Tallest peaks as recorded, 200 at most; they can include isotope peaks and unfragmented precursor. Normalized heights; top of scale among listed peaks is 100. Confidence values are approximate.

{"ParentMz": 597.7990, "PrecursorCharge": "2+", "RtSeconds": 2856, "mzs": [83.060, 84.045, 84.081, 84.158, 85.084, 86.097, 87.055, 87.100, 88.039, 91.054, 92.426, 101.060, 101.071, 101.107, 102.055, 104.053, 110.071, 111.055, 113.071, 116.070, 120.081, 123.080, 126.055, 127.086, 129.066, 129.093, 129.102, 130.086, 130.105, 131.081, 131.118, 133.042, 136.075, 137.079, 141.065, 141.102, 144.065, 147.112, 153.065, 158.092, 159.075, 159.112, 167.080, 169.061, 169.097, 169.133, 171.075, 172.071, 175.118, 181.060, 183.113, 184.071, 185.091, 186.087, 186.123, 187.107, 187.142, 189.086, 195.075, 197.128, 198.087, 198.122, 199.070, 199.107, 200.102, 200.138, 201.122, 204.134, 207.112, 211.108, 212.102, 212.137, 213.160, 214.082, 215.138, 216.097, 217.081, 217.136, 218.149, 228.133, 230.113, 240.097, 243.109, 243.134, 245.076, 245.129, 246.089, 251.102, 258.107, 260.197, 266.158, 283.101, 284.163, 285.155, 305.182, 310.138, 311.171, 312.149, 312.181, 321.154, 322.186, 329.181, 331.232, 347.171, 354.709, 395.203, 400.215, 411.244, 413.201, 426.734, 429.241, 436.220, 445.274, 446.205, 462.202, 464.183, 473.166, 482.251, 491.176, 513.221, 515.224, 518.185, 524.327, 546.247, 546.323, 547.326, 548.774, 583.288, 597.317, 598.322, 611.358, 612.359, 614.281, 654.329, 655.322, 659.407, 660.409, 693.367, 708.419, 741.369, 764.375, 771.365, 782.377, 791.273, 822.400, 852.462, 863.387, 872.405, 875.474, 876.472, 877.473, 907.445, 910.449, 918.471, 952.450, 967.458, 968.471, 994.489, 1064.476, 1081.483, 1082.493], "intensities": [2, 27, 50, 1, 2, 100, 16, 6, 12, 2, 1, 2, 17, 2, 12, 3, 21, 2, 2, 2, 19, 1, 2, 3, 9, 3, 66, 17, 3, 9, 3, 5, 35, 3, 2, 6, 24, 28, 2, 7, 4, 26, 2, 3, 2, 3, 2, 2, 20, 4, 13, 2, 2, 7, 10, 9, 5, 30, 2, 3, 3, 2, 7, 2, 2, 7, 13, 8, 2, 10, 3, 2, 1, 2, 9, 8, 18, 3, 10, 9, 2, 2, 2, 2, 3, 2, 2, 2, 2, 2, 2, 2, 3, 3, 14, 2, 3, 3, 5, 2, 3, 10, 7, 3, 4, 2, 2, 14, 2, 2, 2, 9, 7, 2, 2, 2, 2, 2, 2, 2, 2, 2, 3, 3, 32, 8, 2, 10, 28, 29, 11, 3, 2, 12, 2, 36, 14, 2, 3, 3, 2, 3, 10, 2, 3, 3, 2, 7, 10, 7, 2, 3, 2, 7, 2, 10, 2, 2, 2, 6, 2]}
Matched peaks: 86.097: imm(L/I); 129.102: y1-H2O; 84.081: imm(K-NH3); 147.112: y1; 84.045: imm(Q-NH3); 120.081: imm(F); 101.071: imm(Q); 130.086: y1-NH3; 87.055: imm(N); 305.182: y3; 654.329: y6; 211.108: b2-NH3; 782.377: y7; 186.123: y2-H2O; 583.288: y5; 967.458: y9; 187.107: y2-NH3; 228.133: b2; 436.220: y4; 204.134: y2; 200.138: a2; 872.405: b8-H2O; 87.100: imm(L/I) 13C; 741.369: b7-H2O; 285.155: b3; 104.053: imm(M); 130.105: y1-H2O 13C; 347.171: int. QAF; 1064.476: y10-NH3; 101.107: imm(K); 85.084: imm(K-NH3) 13C; 764.375: y7-H2O; 910.449: y8; 395.203: b4-H2O
ID: LNGQQAFMTGK [almost certain]
Share of listed intensity explained: 40%
Bonds covered: 9 of 10
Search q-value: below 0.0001
From protein: Peroxisomal multifunctional enzyme type 2 (MEDL_66779, A0A8S3VDI8)
Species: Mytilus edulis
Observed mass: 1193.583 Da
Stretches of unproven order: L1-N2

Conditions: The origin of the sample is Mytilus edulis. Sample details: material: digestive gland mitochondria; extract: phosphoprotein enrichment; treatment: normoxic control. Proteins were proteolysed with trypsin. Instrument | Q Exactive.